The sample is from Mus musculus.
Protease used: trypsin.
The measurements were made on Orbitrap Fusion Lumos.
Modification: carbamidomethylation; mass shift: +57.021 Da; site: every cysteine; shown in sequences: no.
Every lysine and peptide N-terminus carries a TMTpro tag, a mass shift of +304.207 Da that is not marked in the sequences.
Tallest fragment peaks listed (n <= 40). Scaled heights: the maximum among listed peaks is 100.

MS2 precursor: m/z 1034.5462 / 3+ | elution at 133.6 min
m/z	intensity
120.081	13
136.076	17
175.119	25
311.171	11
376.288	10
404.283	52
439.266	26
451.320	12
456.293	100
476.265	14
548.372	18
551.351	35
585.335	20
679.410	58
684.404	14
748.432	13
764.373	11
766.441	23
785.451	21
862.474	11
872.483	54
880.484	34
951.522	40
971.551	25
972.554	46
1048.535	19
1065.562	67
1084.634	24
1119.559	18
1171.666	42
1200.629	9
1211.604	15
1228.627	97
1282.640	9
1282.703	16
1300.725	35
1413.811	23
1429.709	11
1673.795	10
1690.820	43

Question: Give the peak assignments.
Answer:
y1 +R: 175.119
y4 +PAL: 456.293
y5 +E: 585.335
y6 +V: 684.404
y7 +T: 785.451
y8 +S: 872.483
y9 +V: 971.551
y10 +I: 1084.634
y11 +S: 1171.666
b1 +V: 404.283
b2 +F: 551.351
b3 +Q: 679.410
b4 +S: 766.441
b5 +N: 880.484
b6 +A: 951.522
b7 +N: 1065.562
b8 +Y: 1228.627
y4-NH3: 439.266
y12-NH3: 1282.703
b4-H2O: 748.432
b5-H2O: 862.474
b7-NH3: 1048.535
b8-NH3: 1211.604
b9-NH3: 1282.640
a1: 376.288
a8: 1200.629
imm F: 120.081
imm Y: 136.076

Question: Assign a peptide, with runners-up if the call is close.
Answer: VFQSNANYAENFIQSIVSTVEPALR
Conf.: 0.99

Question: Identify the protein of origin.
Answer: Phosphoglucomutase-1 (Pgm1, Q9D0F9), residues 28 to 52.

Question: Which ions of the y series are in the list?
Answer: y1, y4, y5, y6, y7, y8, y9, y10 and y11.

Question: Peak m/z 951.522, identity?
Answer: That peak, m/z 951.522, is b6: the first 6 residues (VFQSNA), charge 1+.

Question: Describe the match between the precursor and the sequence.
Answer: Computed m/z 1034.5457, giving +0.4 ppm error.